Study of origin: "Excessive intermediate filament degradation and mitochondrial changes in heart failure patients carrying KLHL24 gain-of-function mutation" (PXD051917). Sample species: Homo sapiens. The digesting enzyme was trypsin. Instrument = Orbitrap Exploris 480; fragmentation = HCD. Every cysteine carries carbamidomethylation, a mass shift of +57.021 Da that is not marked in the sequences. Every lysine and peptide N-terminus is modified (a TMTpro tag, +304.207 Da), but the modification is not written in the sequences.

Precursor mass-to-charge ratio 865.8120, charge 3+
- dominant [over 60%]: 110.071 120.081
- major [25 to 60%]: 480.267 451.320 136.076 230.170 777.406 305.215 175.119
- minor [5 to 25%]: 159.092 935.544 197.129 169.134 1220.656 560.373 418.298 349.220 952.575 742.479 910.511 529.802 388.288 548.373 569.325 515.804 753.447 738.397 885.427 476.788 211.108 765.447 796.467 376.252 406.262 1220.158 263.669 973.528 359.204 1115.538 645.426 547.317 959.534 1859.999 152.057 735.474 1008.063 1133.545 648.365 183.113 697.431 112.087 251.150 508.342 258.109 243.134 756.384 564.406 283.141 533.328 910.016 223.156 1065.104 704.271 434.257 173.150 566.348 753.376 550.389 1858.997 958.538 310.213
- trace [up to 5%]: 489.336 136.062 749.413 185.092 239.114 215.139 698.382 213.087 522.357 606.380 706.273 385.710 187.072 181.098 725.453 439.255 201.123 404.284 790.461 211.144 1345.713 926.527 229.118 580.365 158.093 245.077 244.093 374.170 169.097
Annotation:
m/z 175.12: y1
m/z 359.20: y3
m/z 952.58: y8
m/z 476.79: y8++
m/z 533.33: y9++
m/z 910.02: y15++
m/z 376.25: b1
m/z 547.32: b3
m/z 648.37: b4
m/z 777.41: b5
m/z 973.53: b7
m/z 158.09: y1-NH3
m/z 935.54: y8-NH3
m/z 749.41: a5
m/z 112.09: imm R-NH3
m/z 159.09: imm W
m/z 305.22: cleaved tag
Rank 1: AGNTEPVLEEWIPVLQRPSR
Confidence: 90%
Theoretical neutral mass: 2594.4141 Da
Bonds covered: 9 of 19
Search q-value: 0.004
Protein match: Microtubule-actin cross-linking factor 1, isoforms 6/7 (MACF1, O94854)
Residues: 817-836
Measured neutral mass: 2594.414 Da
Order not shown by the fragments: G2-N3, P6-V7, L8-W11, P13-R17, P18-S19